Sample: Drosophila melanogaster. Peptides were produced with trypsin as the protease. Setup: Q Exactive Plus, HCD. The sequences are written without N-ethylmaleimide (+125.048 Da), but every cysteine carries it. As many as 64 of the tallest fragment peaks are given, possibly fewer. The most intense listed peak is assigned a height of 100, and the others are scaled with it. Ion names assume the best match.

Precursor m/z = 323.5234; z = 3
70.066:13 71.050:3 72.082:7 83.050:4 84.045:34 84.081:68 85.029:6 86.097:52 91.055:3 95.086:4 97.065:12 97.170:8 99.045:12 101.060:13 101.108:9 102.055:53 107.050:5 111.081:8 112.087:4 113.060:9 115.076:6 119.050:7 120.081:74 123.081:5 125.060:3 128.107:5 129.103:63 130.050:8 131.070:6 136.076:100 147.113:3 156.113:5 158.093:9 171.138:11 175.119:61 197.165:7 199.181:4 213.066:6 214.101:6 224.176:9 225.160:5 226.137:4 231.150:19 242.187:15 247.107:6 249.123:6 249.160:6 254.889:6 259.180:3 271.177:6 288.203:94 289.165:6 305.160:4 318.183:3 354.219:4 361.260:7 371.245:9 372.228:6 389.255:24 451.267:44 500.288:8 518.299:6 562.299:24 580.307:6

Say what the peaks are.
84.05 is imm(E-H2O), 84.08 is imm(K-NH3), 86.10 is imm(L/I), 101.11 is a1, 102.06 is imm(E), 112.09 is imm(R-NH3), 120.08 is imm(F), 136.08 is imm(Y), 158.09 is y1-NH3, 175.12 is y1, 224.18 is b2-H2O, 225.16 is b2-NH3, 226.14 is y3²⁺, 242.19 is b2, 271.18 is y2-NH3, 288.20 is y2, 361.26 is a3, 371.25 is b3-H2O, 372.23 is b3-NH3, 389.26 is b3, 451.27 is y3, 500.29 is b4-H2O, 518.30 is b4, 562.30 is y4-H2O, 580.31 is y4

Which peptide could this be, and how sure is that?
KLFEYLR (firm, 99%)

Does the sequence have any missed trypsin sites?
No cut occurred after K1, so the count is 1.

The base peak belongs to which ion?
Identity of m/z 136.076: imm(Y) - the immonium ion of tyrosine.

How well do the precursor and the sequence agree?
Error in ppm: -0.8 (calculated m/z 323.5236).

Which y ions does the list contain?
y1, y2, y3 and y4.